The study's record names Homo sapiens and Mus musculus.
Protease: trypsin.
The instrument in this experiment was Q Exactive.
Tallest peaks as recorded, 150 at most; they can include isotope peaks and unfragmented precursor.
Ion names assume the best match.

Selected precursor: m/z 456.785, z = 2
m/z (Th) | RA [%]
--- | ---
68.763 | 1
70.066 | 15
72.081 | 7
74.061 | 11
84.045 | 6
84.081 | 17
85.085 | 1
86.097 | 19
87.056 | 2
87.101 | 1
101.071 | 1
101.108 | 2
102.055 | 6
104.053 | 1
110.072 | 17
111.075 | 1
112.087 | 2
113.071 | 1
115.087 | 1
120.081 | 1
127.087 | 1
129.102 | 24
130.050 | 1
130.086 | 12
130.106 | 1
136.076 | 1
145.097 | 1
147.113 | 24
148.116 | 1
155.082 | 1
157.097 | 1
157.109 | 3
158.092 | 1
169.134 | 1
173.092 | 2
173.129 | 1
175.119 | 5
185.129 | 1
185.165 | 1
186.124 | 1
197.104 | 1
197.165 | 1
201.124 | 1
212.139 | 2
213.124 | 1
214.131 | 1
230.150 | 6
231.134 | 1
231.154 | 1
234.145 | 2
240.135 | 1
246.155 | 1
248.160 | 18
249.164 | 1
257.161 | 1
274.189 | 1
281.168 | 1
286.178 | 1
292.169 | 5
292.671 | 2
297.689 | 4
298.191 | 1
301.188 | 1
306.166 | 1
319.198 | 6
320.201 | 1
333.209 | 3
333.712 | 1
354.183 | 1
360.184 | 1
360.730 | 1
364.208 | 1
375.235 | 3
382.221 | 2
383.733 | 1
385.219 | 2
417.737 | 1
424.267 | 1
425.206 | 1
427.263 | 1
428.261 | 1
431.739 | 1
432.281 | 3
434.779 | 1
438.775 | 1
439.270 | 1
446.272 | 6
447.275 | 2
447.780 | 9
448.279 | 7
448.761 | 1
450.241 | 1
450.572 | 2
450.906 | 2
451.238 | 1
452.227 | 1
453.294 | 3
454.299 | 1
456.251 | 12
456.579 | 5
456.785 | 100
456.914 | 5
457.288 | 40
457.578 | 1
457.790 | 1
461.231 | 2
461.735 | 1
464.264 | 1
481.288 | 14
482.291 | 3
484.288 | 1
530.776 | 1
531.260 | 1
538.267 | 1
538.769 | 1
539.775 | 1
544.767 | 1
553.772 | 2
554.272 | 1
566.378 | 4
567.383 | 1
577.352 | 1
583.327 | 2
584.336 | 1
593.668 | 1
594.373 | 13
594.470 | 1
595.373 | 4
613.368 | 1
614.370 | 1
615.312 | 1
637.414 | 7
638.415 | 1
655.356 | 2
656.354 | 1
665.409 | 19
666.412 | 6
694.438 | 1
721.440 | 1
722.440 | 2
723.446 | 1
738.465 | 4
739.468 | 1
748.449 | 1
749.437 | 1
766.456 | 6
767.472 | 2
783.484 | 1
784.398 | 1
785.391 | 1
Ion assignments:
- 147.113: y(1) +K
- 248.160: y(2) +T
- 319.198: y(3) +A
- 432.281: y(4) +L
- 481.288: b(4)
- 594.373: b(5) +L
- 297.689: b(5)²⁺
- 665.409: b(6) +A
- 333.209: b(6)²⁺
- 766.456: b(7) +T
- 383.733: b(7)²⁺
- 129.102: y(1)-H2O
- 130.086: y(1)-NH3
- 230.150: y(2)-H2O
- 231.134: y(2)-NH3
- 301.188: y(3)-H2O
- 464.264: b(4)-NH3
- 748.449: b(7)-H2O
- 749.437: b(7)-NH3
- 453.294: a(4)
- 566.378: a(5)
- 637.414: a(6)
- 738.465: a(7)
- 447.780: p-H2O²⁺
- 456.785: p²⁺
- 145.097: int(AT-CO)
- 155.082: int(AT-H2O)
- 173.092: int(AT)
- 185.129: int(LA)
- 286.178: int(LAT)
- 70.066: imm P
- 72.081: imm V
- 74.061: imm T
- 84.045: imm Q-NH3
- 84.081: imm K-NH3
- 86.097: imm L/I
- 101.071: imm Q
- 101.108: imm K
- 112.087: imm R-NH3
- 85.085: imm K-NH3 M+1
- 87.101: imm L/I M+1
- 130.106: y(1)-H2O M+1
- 148.116: y(1) M+1
- 231.154: y(2)-H2O M+1
- 249.164: y(2) M+1
- 298.191: b(5)²⁺ M+1
- 320.201: y(3) M+1
- 333.712: b(6)²⁺ M+1
- 448.279: p-H2O²⁺ M+1
- 454.299: a(4) M+1
- 457.288: p²⁺ M+1
- 457.790: p²⁺ M+2
- 482.291: b(4) M+1
- 567.383: a(5) M+1
- 595.373: b(5) M+1
- 638.415: a(6) M+1
- 666.412: b(6) M+1
- 739.468: a(7) M+1
Match: RVQPLATK (55%) / RVQLPATK (15%)
The peaks leave doubt about the order of one residue pair.